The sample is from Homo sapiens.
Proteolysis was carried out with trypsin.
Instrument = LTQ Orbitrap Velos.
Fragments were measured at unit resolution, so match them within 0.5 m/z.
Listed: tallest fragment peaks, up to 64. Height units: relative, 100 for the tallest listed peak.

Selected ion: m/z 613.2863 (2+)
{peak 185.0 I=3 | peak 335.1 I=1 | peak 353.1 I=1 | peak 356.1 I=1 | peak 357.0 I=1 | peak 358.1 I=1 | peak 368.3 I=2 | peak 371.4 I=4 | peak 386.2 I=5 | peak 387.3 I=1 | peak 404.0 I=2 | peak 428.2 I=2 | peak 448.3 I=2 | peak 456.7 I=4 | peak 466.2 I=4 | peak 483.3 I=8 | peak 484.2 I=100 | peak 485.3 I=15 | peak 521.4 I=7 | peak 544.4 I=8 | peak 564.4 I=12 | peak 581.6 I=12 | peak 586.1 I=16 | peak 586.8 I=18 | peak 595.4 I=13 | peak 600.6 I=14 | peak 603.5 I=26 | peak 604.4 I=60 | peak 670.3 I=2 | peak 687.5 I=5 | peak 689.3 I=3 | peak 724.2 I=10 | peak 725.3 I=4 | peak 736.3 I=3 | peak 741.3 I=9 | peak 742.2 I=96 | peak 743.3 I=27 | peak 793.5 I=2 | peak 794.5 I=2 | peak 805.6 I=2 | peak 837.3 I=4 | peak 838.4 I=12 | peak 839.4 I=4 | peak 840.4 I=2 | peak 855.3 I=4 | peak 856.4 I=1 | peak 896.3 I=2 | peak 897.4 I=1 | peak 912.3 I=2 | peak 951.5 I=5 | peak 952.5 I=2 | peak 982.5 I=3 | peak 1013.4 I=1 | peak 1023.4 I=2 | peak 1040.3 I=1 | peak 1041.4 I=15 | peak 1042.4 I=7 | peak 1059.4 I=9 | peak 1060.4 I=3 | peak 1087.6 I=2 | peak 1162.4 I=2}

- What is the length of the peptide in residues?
  It has 9 residues.

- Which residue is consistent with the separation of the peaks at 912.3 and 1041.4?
  Spacing 129.1 -> glutamate (E), residue mass 129.0.

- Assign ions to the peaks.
  185.0: y1
466.2: y4-H2O
484.2: y4
485.3: y4 iso1
604.4: prec-H2O++
724.2: b5-H2O
736.3: y6
742.2: b5
743.3: b5 iso1
837.3: b6-H2O
838.4: b6-NH3
839.4: b6-NH3 iso1
855.3: b6
856.4: b6 iso1
896.3: y7
897.4: y7 iso1
912.3: b7
1023.4: b8-H2O
1041.4: b8
1059.4: y8
1060.4: y8 iso1

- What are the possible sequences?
  R(+10)YC(cam)HDLGER(+10)
Confidence in the match: 99%
Competing matches: none found

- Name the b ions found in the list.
  b5, b6, b7 and b8.